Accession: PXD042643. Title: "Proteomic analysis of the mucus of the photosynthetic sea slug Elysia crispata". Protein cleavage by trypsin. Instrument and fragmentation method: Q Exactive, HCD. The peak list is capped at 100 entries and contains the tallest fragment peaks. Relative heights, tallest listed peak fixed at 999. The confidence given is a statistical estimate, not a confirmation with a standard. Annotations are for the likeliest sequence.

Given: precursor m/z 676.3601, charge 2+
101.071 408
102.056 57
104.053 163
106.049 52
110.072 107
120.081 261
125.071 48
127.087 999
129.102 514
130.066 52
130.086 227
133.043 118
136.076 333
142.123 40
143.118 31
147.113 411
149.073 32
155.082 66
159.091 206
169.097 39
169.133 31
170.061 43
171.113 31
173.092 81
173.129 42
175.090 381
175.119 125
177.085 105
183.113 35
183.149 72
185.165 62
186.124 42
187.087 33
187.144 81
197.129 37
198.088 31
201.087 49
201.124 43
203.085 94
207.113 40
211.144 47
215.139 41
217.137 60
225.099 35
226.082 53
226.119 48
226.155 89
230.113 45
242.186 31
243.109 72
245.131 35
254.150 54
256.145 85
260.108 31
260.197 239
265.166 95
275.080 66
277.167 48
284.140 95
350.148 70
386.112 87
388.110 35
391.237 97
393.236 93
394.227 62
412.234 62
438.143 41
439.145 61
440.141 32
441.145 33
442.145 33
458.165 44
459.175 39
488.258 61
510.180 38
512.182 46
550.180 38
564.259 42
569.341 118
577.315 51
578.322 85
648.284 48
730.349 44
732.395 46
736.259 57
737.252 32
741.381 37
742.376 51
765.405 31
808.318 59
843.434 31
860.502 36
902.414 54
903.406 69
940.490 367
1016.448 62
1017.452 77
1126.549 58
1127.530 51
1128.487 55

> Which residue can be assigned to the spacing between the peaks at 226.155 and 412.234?
Spacing 186.079 -> tryptophan (W), residue mass 186.079.

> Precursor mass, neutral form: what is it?
1350.706 Da [(m/z − 1.00728) × 2].

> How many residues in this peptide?
A total of 11 residues.

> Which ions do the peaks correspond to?
120.081: F immonium, 136.076: Y immonium, 159.091: W immonium, 175.119: y1, 226.155: b2, 394.227: b3-18, 412.234: b3, 730.349: y6, 843.434: y7, 940.490: y8

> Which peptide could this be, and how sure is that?
KPWPLTFSYGR
Match confidence: 0.99

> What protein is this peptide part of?
Fructose-bisphosphate aldolase (RRG08_045548, A0AAE1AD25), residues 333 to 343.

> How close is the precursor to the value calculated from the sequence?
Error -2.1 ppm vs. calculated m/z 676.3615.

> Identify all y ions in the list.
y1, y6, y7 and y8.